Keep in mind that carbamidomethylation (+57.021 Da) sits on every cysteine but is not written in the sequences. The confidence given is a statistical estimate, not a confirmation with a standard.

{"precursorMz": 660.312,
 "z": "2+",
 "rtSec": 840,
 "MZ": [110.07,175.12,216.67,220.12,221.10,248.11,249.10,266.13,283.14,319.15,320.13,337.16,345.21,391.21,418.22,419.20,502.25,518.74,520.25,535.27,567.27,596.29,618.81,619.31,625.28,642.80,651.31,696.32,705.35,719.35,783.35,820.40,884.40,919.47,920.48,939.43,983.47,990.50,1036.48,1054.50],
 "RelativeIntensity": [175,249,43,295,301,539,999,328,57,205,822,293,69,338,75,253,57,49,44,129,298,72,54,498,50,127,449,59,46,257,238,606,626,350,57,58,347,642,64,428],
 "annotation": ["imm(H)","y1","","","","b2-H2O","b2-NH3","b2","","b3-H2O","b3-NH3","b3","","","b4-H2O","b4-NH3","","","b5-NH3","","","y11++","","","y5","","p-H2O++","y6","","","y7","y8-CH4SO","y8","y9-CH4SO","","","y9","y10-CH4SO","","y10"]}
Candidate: QHAVTSAAMM(ox)TR
Probability: 50%
Lower-ranked matches: QHAVTSAAM(ox)MTR [50%]
From protein: methylmalonyl-CoA mutase (mutA, Q0RFZ7) | Position in protein: 314-325 | Species: Frankia alni | Precursor neutral mass: 1318.609 Da

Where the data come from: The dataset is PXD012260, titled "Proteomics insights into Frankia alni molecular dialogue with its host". In terms of species, the sample is from Frankia alni ACN14a. The sample: strain: ACN14a. Enzyme: trypsin. Which instrument? Q Exactive.